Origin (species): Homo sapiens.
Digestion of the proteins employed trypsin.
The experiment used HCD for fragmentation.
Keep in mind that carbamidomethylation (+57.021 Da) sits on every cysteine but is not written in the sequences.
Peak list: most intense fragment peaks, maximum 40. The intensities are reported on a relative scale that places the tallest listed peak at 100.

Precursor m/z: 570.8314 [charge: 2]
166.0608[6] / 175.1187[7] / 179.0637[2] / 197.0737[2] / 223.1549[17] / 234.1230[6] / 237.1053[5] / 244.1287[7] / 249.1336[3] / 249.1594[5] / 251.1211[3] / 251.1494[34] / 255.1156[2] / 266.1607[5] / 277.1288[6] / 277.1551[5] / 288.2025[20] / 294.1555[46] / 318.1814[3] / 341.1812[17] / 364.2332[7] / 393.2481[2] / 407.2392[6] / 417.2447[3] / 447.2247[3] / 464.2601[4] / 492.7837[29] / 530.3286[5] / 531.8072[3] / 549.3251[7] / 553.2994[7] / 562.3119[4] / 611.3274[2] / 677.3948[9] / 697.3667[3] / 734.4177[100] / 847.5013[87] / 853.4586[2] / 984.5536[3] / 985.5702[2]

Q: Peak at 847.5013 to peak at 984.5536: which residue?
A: Gap 137.0523: histidine (H), residue mass 137.0589.

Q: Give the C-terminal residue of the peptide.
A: The residue is arginine (R).

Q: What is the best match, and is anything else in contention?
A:
  (carb)-LHLGFIEIR - confident, 99%

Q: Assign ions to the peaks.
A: y1 (175.1187), y2 (288.2025), y3 (417.2447), y4 (530.3286), y5 (677.3948), y6 (734.4177), y7 (847.5013), y8 (984.5536), y8++ (492.7837), b2 (294.1555), b3 (407.2392), b4 (464.2601), b5 (611.3274), b7 (853.4586), a2 (266.1607), p-NH3++ (562.3119), internal-HL-CO (223.1549), internal-HL (251.1494), internal-LGF (318.1814), internal-GFIE (447.2247)